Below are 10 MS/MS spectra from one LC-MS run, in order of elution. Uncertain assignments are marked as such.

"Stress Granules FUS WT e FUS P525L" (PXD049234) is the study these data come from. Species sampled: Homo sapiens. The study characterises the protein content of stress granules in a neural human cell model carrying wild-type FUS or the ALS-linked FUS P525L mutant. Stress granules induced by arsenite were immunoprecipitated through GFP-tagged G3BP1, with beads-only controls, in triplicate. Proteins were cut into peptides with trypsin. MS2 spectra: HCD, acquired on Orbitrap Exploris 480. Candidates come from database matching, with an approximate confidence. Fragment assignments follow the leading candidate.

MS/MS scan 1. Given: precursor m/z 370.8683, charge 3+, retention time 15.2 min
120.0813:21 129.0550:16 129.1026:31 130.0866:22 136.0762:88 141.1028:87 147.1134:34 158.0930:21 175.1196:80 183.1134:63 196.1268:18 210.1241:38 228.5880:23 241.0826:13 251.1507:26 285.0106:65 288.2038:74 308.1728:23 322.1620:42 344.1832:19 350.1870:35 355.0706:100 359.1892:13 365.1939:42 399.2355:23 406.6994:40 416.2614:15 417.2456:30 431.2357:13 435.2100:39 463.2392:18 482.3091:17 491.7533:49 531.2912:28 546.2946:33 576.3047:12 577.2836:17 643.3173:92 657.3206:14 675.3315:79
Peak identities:
mz,ion
175.1196,y1
288.2038,y2
417.2456,y3
546.2946,y4
675.3315,y5
435.2100,y6²⁺
491.7533,y7²⁺
158.0930,y1-NH3
399.2355,y3-H2O
657.3206,y5-H2O
210.1241,b3-NH3²⁺
365.1939,parent-NH3³⁺
Proposed peptides:
1. KLH[Carbamidomethyl]EEELR (prob. 0.70)

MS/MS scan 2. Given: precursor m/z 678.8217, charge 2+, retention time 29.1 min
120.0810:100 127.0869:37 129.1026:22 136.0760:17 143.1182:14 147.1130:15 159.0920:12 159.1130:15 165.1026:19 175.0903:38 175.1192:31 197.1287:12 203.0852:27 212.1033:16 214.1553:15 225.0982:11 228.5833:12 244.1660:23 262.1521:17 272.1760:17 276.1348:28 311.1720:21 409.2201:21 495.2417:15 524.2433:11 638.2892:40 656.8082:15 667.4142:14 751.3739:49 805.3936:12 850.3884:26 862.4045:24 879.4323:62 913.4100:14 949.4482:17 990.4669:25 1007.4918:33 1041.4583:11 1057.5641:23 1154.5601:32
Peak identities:
mz,ion
175.1192,y1
409.2201,y3
524.2433,y4
638.2892,y5
751.3739,y6
879.4323,y7
1007.4918,y8
1154.5601,y9
203.0852,b2
862.4045,y7-NH3
990.4669,y8-NH3
495.2417,y8-H2O²⁺
175.0903,a2
276.1348,internal FQ
120.0810,Imm-F
Proposed peptides:
1. AMFQQINDSFR (prob. 0.99)
Mass error: -0.3 ppm
Share of listed intensity explained: 56%
Bond coverage: 8 of 10
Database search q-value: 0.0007
Organism: Homo sapiens
Termini: one end was not made by the enzyme

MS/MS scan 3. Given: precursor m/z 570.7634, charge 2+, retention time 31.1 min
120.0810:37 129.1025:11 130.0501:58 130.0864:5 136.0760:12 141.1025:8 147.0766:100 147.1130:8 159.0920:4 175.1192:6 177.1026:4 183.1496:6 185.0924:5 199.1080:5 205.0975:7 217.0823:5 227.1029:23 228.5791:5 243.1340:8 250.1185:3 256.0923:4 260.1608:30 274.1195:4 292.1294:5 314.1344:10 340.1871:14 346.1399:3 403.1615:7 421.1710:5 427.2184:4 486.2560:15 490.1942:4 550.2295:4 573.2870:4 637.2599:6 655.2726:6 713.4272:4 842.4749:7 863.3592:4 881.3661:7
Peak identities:
mz,ion
147.0766,y1
260.1608,y2
486.2560,y4
573.2870,y5
205.0975,b2
292.1294,b3
421.1710,b4
655.2726,b6
881.3661,b8
130.0501,y1-NH3
243.1340,y2-NH3
274.1195,b3-H2O
403.1615,b4-H2O
550.2295,b5-H2O
637.2599,b6-H2O
863.3592,b8-H2O
177.1026,a2
185.0924,internal SP
199.1080,internal PE-CO
217.0823,internal SE
227.1029,internal PE
314.1344,internal SPE
340.1871,internal PEL
427.2184,internal SPEL
120.0810,Imm-F
Proposed peptides:
1. FGSEFSPELQ (prob. 0.99)
Mass error: -1.1 ppm
Share of listed intensity explained: 80%
Bond coverage: 7 of 9
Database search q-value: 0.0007
Organism: Bos taurus
Termini: one end was not made by the enzyme

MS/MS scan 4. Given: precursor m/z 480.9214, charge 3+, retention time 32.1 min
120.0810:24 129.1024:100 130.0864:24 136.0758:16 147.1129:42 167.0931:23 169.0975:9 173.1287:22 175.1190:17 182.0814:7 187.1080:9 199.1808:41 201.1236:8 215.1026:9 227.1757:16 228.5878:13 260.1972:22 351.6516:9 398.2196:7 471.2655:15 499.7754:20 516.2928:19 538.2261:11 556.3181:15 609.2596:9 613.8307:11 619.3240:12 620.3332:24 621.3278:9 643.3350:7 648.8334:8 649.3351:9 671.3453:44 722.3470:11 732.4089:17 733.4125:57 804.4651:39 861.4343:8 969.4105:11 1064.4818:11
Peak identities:
mz,ion
147.1129,y1
260.1972,y2
804.4651,y7
499.7754,y8²⁺
556.3181,y9²⁺
613.8307,y10²⁺
671.3453,y11²⁺
215.1026,b2
129.1024,y1-H2O
130.0864,y1-NH3
187.1080,a2
538.2261,internal DDIH[Carbamidomethyl]
Proposed peptides:
1. VDDIH[Carbamidomethyl]AIC[Carbamidomethyl]SLLK (prob. 0.75)

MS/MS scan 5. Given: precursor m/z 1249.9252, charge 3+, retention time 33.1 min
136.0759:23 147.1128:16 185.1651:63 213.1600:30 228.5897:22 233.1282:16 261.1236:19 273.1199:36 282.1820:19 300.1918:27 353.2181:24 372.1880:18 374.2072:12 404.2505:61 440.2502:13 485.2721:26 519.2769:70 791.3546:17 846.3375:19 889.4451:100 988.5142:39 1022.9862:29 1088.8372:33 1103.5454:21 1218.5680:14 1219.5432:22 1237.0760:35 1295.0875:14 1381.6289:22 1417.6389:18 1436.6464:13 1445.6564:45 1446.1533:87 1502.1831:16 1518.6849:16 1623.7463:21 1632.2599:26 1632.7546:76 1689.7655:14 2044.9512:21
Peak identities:
mz,ion
147.1128,y1
404.2505,y4
519.2769,y5
889.4451,y8
988.5142,y9
1103.5454,y10
1218.5680,y11
1381.6289,y12
1518.6849,y13
1237.0760,y23²⁺
213.1600,b2
300.1918,b3
485.2721,b5
1022.9862,b21²⁺
1436.6464,y28-NH3²⁺
282.1820,b3-H2O
353.2181,b4-H2O
185.1651,a2
233.1282,internal PY-CO
261.1236,internal PY
273.1199,internal SAN
374.2072,internal PYL
136.0759,Imm-Y
Proposed peptides:
1. VISANPYLGGTSNGYAHPSGTALHYDDVPC[Carbamidomethyl]IN[Deamidated]GSLK isolated at M+1 (prob. 0.90)
Share of listed intensity explained: 60%
Bond coverage: 14 of 35
Organism: Homo sapiens

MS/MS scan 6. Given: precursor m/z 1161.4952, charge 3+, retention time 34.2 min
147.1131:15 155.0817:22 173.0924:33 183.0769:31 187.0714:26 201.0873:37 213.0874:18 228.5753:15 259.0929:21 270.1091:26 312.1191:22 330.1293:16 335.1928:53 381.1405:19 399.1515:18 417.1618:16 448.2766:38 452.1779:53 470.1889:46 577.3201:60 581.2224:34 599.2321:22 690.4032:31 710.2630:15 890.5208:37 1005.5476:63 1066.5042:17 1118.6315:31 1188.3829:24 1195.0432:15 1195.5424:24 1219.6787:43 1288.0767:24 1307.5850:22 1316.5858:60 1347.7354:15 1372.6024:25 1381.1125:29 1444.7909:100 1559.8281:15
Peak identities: nothing assigned
Proposed peptides: no peptide assigned

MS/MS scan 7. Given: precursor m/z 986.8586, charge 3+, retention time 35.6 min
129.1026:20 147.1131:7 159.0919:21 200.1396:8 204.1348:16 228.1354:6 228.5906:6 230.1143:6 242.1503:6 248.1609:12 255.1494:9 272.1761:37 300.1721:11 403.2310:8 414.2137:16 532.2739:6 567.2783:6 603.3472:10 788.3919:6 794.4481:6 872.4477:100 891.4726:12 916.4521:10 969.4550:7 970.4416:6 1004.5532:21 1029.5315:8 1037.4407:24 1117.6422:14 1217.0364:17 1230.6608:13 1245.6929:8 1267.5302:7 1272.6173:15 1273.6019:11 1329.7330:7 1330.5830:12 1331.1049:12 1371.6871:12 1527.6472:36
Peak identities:
mz,ion
147.1131,y1
204.1348,y2
403.2310,y4
532.2739,y5
788.3919,y7
916.4521,y8
1029.5315,y9
1272.6173,y11
1371.6871,y12
891.4726,b7
1004.5532,b8
1117.6422,b9
1245.6929,b10
794.4481,b13²⁺
129.1026,y1-H2O
1329.7330,b11-NH3
Proposed peptides:
1. EVLH[Carbamidomethyl]NQLLLQTQLVDQLQQQEAQGK (prob. 0.45)
2. [Carbamidomethyl]-EVLHNQLLLQTQLVDQLQQQEAQGK (prob. 0.15)
3. E[Carbamidomethyl]VLHNQLLLQTQLVDQLQQQEAQGK (prob. 0.05)
These differ only in where the modification sits.

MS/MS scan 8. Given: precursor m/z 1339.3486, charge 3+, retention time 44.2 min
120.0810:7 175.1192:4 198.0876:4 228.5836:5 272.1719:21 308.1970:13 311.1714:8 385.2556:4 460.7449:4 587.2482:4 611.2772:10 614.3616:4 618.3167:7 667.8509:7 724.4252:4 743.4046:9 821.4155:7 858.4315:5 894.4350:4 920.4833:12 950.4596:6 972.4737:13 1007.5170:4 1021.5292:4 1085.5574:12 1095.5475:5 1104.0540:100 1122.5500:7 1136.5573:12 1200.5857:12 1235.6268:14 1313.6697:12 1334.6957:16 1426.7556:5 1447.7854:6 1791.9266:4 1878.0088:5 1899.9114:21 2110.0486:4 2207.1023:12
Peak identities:
mz,ion
175.1192,y1
272.1719,y2
385.2556,y3
614.3616,y5
743.4046,y6
858.4315,y7
972.4737,y8
1085.5574,y9
1200.5857,y10
1313.6697,y11
1426.7556,y12
1899.9114,y16
950.4596,y16²⁺
2110.0486,y18
2207.1023,y19
1104.0540,y19²⁺
311.1714,b3
611.2772,b6
821.4155,b8
920.4833,b9
1021.5292,b10
1136.5573,b11
1235.6268,b12
1334.6957,b13
1447.7854,b14
1095.5475,y19-NH3²⁺
1791.9266,b17-H2O
308.1970,internal PPL
587.2482,internal PSC[Carbamidomethyl]EI
120.0810,Imm-F
Proposed peptides:
1. [Carbamidomethyl]-GPVGNEPLVTDVVLQSFPPLPSC[Carbamidomethyl]EILDINDEQTLPR (prob. 0.50)
2. GPVGNE[Carbamidomethyl]PLVTDVVLQSFPPLPSC[Carbamidomethyl]EILDINDEQTLPR (prob. 0.10)
These differ only in where the modification sits.

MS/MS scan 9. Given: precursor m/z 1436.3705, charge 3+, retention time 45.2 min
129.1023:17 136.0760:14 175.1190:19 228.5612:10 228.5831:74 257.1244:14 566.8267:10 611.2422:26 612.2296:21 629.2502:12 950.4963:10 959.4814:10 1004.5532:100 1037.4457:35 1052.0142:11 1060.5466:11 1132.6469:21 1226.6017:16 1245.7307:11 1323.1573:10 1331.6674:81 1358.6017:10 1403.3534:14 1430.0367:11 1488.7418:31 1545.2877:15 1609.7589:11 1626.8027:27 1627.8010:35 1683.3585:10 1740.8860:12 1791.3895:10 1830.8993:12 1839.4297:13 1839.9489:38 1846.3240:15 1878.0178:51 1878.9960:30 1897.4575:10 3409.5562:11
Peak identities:
mz,ion
175.1190,y1
1004.5532,y9
1132.6469,y10
566.8267,y10²⁺
1245.7307,y11
1226.6017,y21²⁺
1331.6674,y23²⁺
1488.7418,y26²⁺
1545.2877,y27²⁺
1626.8027,y28²⁺
1683.3585,y29²⁺
1740.8860,y30²⁺
1791.3895,y31²⁺
257.1244,b2
629.2502,b5
1323.1573,y23-NH3²⁺
611.2422,b5-H2O
612.2296,b5-NH3
1037.4457,b9-H2O
136.0760,Imm-Y
Proposed peptides:
1. QQEQDPTN[Deamidated]LYISNLPLSMDEQELENMLKPFGQVISTR (prob. 0.55)
2. QQEQDPTNLYISNLPLSMDEQELENMLKPFGQVISTR isolated at M+1 (prob. 0.35)
The 1 Da shift has two readings: isotope or deamidation.
Organism: Homo sapiens

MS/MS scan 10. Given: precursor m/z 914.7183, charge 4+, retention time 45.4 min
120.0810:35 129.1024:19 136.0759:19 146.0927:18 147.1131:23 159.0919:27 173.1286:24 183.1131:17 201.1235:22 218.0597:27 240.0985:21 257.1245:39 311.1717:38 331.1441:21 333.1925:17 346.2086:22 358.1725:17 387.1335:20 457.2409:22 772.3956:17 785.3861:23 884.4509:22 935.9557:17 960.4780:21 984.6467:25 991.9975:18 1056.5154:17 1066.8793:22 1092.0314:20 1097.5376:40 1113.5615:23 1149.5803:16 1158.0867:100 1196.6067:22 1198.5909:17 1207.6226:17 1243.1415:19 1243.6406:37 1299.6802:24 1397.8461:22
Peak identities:
mz,ion
147.1131,y1
333.1925,y2
960.4780,y8
1097.5376,y9
1196.6067,y10
1158.0867,y20²⁺
772.3956,y20³⁺
1207.6226,y21²⁺
1243.1415,y22²⁺
1299.6802,y23²⁺
1066.8793,y28³⁺
201.1235,b2
457.2409,b4
129.1024,y1-H2O
1149.5803,y20-NH3²⁺
183.1131,b2-H2O
311.1717,b3-H2O
173.1286,a2
257.1245,internal QQ
358.1725,internal TQQ
387.1335,internal PC[Carbamidomethyl]E
159.0919,Imm-W
1243.6406,y22²⁺ isotope
Proposed peptides:
1. VTQQPC[Carbamidomethyl]ETLLAVPHTAEEVEILVHNAAEELWK isolated at M+1 (prob. 0.90)
Share of listed intensity explained: 63%
Bond coverage: 11 of 31
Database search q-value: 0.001
Organism: Homo sapiens